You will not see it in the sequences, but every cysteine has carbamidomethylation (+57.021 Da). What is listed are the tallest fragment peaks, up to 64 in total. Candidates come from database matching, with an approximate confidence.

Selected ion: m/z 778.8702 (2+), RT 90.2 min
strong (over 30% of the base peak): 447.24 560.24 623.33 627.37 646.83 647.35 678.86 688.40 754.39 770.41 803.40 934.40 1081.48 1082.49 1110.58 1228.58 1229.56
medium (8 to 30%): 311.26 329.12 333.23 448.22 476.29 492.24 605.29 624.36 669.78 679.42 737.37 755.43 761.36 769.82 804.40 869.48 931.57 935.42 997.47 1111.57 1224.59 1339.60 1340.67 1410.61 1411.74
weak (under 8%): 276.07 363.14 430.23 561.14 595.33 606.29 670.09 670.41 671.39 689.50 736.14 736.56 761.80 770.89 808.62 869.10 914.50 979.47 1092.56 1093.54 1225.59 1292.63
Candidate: LSQFFMDQINDAK
Estimated probability: 0.99
Runners-up: none
Modified residues: none
Theoretical neutral mass: 1555.7341 Da
Mass error: -5.3 ppm
Intensity explained: 75%
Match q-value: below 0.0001
Protein match: Isocitrate dehydrogenase (NADP(+)) (AB1Y20_004663, A0AB34IZW7)
Precursor neutral mass: 1555.726 Da
Annotated peaks: 1081.48 is y9+ | 934.40 is y8+ | 803.40 is y7+ | 1228.58 is y10+ | 447.24 is y4+ | 623.33 is b5+ | 1082.49 is y9+ isotope | 688.40 is y6+ | 678.86 is y11++ | 1110.58 is b9+ | 754.39 is b6+ | 560.24 is y5+ | 1229.56 is y10+ isotope | 476.29 is b4+ | 804.40 is y7+ isotope | 935.42 is y8+ isotope | 769.82 is precursor-H2O++ | 1339.60 is b11+ | 1111.57 is b9+ isotope | 333.23 is y3+ | 997.47 is b8+ | 329.12 is b3+ | 1224.59 is b10+ | 311.26 is b3-H2O+ | 624.36 is b5+ isotope | 869.48 is b7+ | 669.78 is y11-H2O++ | 605.29 is b5-H2O+ | 1410.61 is b12+ | 755.43 is b6+ isotope | 1340.67 is b11+ isotope | 737.37 is b6-NH3+ | 1411.74 is b12+ isotope | 1093.54 is b9-NH3+ | 689.50 is y6+ isotope | 1092.56 is b9-H2O+ | 979.47 is b8-H2O+ | 561.14 is y5+ isotope | 595.33 is a5+ | 430.23 is y4-NH3+ | 1225.59 is b10+ isotope

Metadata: Sampled organism(s): Prymnesium parvum. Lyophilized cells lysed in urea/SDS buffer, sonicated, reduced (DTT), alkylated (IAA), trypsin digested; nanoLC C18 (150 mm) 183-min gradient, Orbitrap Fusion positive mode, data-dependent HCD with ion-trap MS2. The sample: strain: 12B1; material: lyophilized cell pellet; extract: tryptic peptides (urea/SDS lysate). Proteolysis was carried out with trypsin. Recorded with CID fragmentation (instrument: Orbitrap Fusion). MS2 resolution: low (0.5 m/z tolerance).